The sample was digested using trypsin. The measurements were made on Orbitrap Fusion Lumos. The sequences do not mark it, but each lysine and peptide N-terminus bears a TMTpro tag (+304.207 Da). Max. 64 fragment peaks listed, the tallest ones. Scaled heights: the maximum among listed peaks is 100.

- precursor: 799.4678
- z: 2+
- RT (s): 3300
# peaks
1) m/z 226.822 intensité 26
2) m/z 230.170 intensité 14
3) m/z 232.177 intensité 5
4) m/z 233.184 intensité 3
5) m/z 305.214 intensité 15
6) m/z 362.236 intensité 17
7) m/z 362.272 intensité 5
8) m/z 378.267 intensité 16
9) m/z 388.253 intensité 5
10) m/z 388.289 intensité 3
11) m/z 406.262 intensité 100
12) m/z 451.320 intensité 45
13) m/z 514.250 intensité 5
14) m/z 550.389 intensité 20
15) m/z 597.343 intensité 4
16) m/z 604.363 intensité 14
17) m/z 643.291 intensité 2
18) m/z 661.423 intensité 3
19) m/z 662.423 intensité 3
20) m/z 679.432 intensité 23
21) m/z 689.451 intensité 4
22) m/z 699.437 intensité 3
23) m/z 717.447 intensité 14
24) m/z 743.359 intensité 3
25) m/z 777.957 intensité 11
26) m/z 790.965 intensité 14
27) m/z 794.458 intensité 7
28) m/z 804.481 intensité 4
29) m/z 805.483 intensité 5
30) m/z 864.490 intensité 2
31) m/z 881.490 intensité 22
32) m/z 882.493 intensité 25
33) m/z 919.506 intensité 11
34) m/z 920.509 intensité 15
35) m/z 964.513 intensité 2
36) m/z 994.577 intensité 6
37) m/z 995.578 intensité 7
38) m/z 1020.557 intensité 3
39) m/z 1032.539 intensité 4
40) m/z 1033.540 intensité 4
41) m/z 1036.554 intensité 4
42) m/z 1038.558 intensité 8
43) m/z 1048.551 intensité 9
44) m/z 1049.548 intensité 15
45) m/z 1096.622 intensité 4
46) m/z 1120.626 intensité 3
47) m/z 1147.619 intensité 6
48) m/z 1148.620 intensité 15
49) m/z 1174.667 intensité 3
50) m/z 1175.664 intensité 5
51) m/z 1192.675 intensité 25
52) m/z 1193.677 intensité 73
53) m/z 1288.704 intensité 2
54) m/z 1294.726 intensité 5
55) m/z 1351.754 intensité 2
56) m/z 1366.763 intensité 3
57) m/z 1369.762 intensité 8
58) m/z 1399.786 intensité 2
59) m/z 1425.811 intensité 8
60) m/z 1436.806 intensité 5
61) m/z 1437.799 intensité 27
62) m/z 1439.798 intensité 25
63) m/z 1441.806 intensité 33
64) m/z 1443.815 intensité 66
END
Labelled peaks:
451.32 y1 +K
550.39 y2 +V
679.43 y3 +E
794.46 y4 +D
881.49 y5 +S
994.58 y6 +I
1192.68 y8 +PT
406.26 b1 +T
604.36 b3 +PT
717.45 b4 +I
804.48 b5 +S
919.51 b6 +D
1048.55 b7 +E
1147.62 b8 +V
661.42 y3-H2O
1174.67 y8-H2O
699.44 b4-H2O
378.27 a1
689.45 a4
1020.56 a7
514.25 internal-PTISD
643.29 internal-PTISDE
305.21 tag ion
882.49 y5 iso1
995.58 y6 iso1
Best candidate: TPTISDEVK
Assignment confidence: 99%
Other candidates: none found
Modified residues: only the fixed ones | Precursor mass error: -0.6 ppm | Bonds covered: 7 of 8 | Neutral mass: 1596.921 Da